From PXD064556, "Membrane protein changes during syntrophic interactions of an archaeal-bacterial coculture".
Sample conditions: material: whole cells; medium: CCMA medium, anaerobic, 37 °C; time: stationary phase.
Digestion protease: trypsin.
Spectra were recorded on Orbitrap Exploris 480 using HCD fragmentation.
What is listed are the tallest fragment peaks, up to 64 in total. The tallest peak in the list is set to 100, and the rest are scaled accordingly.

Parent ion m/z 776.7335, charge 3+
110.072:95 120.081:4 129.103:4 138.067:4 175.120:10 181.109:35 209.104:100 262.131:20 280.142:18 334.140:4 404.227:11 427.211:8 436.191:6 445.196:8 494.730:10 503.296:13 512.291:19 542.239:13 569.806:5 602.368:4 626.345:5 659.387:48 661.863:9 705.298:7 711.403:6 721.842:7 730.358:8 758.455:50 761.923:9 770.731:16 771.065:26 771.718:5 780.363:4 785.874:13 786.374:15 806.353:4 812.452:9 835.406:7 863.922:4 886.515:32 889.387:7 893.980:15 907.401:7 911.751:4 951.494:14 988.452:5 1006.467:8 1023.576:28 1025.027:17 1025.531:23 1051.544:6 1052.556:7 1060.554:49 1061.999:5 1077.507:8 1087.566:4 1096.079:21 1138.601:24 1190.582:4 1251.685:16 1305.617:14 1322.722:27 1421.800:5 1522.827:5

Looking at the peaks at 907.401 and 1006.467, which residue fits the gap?
The gap equals 99.066 and corresponds to valine (V), which has a residue mass of 99.068.

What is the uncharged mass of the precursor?
The expression (m/z − 1.00728) × 3 evaluates to 2327.179 Da.

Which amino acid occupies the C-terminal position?
R, that is, arginine.

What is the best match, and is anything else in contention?
  HAAFDYTTVALDHQVGVVGTAR 0.99

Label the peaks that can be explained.
175.120 y1 | 404.227 y4 | 503.296 y5 | 602.368 y6 | 659.387 y7 | 758.455 y8 | 886.515 y9 | 1023.576 y10 | 512.291 y10^2+ | 1138.601 y11 | 569.806 y11^2+ | 1251.685 y12 | 626.345 y12^2+ | 1322.722 y13 | 661.863 y13^2+ | 1421.800 y14 | 711.403 y14^2+ | 761.923 y15^2+ | 812.452 y16^2+ | 893.980 y17^2+ | 951.494 y18^2+ | 1025.027 y19^2+ | 1060.554 y20^2+ | 209.104 b2 | 280.142 b3 | 427.211 b4 | 542.239 b5 | 705.298 b6 | 806.353 b7 | 907.401 b8 | 1006.467 b9 | 1077.507 b10 | 1190.582 b11 | 1305.617 b12 | 721.842 b13^2+ | 785.874 b14^2+ | 835.406 b15^2+ | 863.922 b16^2+ | 1051.544 y20-H2O^2+ | 262.131 b3-H2O | 889.387 b8-H2O | 445.196 b8-H2O^2+ | 988.452 b9-H2O | 494.730 b9-H2O^2+ | 181.109 a2 | 770.731 prec-H2O^3+ | 771.065 prec-NH3^3+ | 334.140 internal AFD | 110.072 imm H | 120.081 imm F | 786.374 b14^2+ isotope | 1025.531 y19^2+ isotope

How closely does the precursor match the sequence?
The calculated m/z equals 776.7292; accordingly, the error equals +5.5 ppm.

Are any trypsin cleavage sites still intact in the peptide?
None.

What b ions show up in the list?
b2, b3, b4, b5, b6, b7, b8, b9, b10, b11, b12, b13, b14, b15 and b16.

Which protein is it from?
Lipoprotein, putative (DVU_2523, Q728S9, Nitratidesulfovibrio vulgaris), residues 41 to 62.